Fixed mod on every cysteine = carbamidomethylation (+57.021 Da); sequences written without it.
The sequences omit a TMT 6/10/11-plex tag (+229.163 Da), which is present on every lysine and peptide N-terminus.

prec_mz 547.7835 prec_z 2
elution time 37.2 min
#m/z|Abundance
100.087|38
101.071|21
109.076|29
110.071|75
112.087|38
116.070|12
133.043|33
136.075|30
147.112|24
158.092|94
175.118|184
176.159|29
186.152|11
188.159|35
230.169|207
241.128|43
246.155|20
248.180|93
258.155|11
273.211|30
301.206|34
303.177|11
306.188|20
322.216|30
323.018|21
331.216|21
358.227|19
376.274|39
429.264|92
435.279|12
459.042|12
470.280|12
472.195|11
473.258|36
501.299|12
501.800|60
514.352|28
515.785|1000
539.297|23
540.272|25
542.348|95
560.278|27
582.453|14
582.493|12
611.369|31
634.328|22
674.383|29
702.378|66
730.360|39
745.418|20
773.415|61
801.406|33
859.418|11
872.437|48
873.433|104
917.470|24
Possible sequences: {"AGALCAM[Oxidation]R": "99%"}
Mods: oxidation on M7
Formula: C41[13C]4H80N13[15N]O13S2
Mass error: -4.6 ppm
Explained intensity: 65%
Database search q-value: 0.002
Protein's organism: Mus musculus
Explained peaks: {"175.12": "y1", "301.21": "b1", "358.23": "b2", "429.26": "b3", "542.35": "b4", "702.38": "b5", "773.42": "b6", "158.09": "y1-17", "258.16": "y2-64", "730.36": "y7-64", "273.21": "a1", "514.35": "a4", "674.38": "a5", "745.42": "a6", "515.79": "prec-64(2+)", "112.09": "Imm-R-17", "133.04": "Imm-C(cam)", "230.17": "intact tag"}

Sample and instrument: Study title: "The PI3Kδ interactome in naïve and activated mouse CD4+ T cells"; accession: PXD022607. Taxon: Mus musculus. Recorded for this sample: material: CD4+ T cell blasts; extract: streptavidin affinity purification; mixed: p110δ-AviTag vs control pull-down, unstimulated vs TCR-stimulated. Digested with trypsin. Instrument: Q Exactive Plus; fragmentation: HCD.